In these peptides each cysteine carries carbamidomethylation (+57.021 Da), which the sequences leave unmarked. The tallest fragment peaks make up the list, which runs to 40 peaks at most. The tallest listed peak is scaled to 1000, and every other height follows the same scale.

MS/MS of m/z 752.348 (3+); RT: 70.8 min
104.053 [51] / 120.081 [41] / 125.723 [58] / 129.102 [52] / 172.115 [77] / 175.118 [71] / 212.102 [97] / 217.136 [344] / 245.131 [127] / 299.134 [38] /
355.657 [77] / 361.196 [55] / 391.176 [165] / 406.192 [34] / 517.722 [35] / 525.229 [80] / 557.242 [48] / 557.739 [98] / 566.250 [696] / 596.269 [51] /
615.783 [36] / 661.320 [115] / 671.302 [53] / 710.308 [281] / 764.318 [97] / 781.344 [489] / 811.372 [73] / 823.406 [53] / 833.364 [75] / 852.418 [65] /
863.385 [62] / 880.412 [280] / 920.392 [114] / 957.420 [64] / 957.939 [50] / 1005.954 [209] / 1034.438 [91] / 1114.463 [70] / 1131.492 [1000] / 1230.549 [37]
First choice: MLPPGSADANAVPNSGDYHWR
Confidence in the match: high
Next best: -
Mods: none | Formula: C98H143N29O31S | Measured neutral mass: 2254.022 Da | Residues whose order the peaks leave open: M1-L2, P4-A11, G16-D17, Y18-H19
Peak labels: {"104.05": "imm M", "175.12": "y1", "212.10": "PN internal", "217.14": "a2", "245.13": "b2", "299.13": "PNS internal", "361.20": "y2", "517.72": "y8(2+)", "525.23": "PPGSAD internal", "557.24": "y9-H2O(2+)", "557.74": "y9-NH3(2+)", "566.25": "y9(2+)", "615.78": "y10(2+)", "661.32": "y4", "833.36": "y6", "920.39": "y7", "957.42": "y18(2+)", "1005.95": "y19(2+)", "1034.44": "y8", "1114.46": "y9-NH3", "1131.49": "y9", "1230.55": "y10"}

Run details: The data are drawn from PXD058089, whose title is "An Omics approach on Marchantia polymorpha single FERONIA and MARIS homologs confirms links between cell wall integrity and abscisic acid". Organism(s): Marchantia polymorpha. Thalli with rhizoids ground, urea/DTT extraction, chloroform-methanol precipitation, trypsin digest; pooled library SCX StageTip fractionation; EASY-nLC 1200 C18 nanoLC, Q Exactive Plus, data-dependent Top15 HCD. Conditions of this sample: run type: fraction series; material: thallus with rhizoids; pooled conditions: Tak-1, Tak-2, Mpfer-1, Mpmri-1; extract: strong cation exchange fractionation; fraction: SCX fraction 8. Enzymatic digestion was performed using trypsin. Acquired on Q Exactive Plus with HCD.